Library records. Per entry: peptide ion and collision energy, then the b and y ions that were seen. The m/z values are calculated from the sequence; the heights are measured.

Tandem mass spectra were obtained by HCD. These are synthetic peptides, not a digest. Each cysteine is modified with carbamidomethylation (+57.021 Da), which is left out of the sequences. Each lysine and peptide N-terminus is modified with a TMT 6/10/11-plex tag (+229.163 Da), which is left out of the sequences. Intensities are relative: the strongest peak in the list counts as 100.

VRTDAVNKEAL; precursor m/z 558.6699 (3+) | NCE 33
132.102	8	y1
203.139	6	y2
243.174	3	b2^2
293.697	2	b3^2
351.211	100	b4^2
386.729	8	b5^2
436.264	8	b6^2
487.298	2	y7^2
671.914	4	b8^2
673.385	2	y10^2
689.440	5	y4
701.414	3	b4
736.435	5	b9^2
771.954	3	b10^2
772.451	4	b5
803.482	9	y5
871.520	1	b6
902.551	3	y6
973.588	19	y7

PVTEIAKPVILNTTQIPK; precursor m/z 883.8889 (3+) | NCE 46
327.223	2	b1
376.276	25	y1
426.291	22	b2
473.328	100	y2
527.339	9	b3
586.413	5	y3
599.384	32	b7^2
647.910	6	b8^2
656.382	41	b4
697.445	20	b9^2
753.987	6	b10^2
769.466	22	b5
810.529	2	b11^2
840.503	20	b6
867.550	6	b12^2
968.598	6	b14^2

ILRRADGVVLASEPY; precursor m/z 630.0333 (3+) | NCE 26
182.081	3	y1
279.134	82	y2
477.806	10	b6^2
555.851	1	b8^2
605.385	2	b9^2
661.927	4	b10^2
697.446	7	b11^2
740.962	10	b12^2
805.483	100	b13^2